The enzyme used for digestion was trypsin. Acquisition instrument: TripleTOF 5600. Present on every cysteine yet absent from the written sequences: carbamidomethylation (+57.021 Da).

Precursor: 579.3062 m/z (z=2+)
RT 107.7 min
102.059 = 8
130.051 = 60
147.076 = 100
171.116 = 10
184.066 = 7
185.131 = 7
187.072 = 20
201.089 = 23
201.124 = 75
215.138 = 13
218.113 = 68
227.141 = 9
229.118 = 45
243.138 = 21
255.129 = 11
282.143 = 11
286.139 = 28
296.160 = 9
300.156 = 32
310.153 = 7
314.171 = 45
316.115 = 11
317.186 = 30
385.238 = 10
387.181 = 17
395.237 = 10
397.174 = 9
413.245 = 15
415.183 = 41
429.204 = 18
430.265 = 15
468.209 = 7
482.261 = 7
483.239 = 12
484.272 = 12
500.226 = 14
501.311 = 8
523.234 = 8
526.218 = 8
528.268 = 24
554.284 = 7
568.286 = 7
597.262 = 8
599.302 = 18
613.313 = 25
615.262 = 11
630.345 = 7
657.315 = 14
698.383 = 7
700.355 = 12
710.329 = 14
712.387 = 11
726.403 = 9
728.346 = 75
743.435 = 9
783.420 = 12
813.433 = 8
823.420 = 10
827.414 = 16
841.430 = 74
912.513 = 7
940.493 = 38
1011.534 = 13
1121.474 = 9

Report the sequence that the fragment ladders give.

Charge 2+ and m/z 579.3062 put the neutral mass of the precursor at 1156.598 Da.

y ladder, read from the C-terminal end, beginning with water plus a proton (19.018):
y1 147.076: +128.058 = Q
y2 218.113: +71.037 = A
y3 317.186: +99.073 = V
y4 430.265: +113.079 = L/I
y5 501.311: +71.046 = A
y6 630.345: +129.034 = E
y7 743.435: +113.090 = L/I
Difference between MH+ and the last y ion: 414.17 = a gap, left open

b ladder from the N-terminus, baseline proton = 1.007:
b2 229.118: +228.111 = a gap that may be D + L/I, or E + V, or M + P (this step gives no order)
b3 286.139: +57.021 = G
b4 415.183: +129.044 = E
b5 528.268: +113.085 = L/I
b6 657.315: +129.047 = E
b7 728.346: +71.031 = A
b8 841.430: +113.084 = L/I
b9 940.493: +99.063 = V
b10 1011.534: +71.041 = A
Last b ion to MH+ minus water: 128.06 = Q

These singly charged ions give only part of the sequence: (228.111 Da)GELEALVAQ. Mass does not tell L from I, so L stands for either.

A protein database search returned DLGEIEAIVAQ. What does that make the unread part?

228.111 = DL (calculated 228.111)
The whole peptide comes to 1156.598 Da, against 1156.598 measured.

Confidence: 99%
Peaks accounted for: y1-NH3 at 130.051; y1 at 147.076; int GE at 187.072; y2-NH3 at 201.089; a2 at 201.124; y2 at 218.113; b2 at 229.118; b3 at 286.139; int IEA-H2O at 296.160; y3-NH3 at 300.156; int IEA at 314.171; y3 at 317.186; b4-H2O at 397.174; y4-NH3 at 413.245; b4 at 415.183; y4 at 430.265; y5-NH3 at 484.272; y5 at 501.311; b5 at 528.268; y6-NH3 at 613.313; y6 at 630.345; b6 at 657.315; a7 at 700.355; b7-H2O at 710.329; y7-NH3 at 726.403; b7 at 728.346; y7 at 743.435; a8 at 813.433; b8-H2O at 823.420; b8 at 841.430; b9 at 940.493; b10 at 1011.534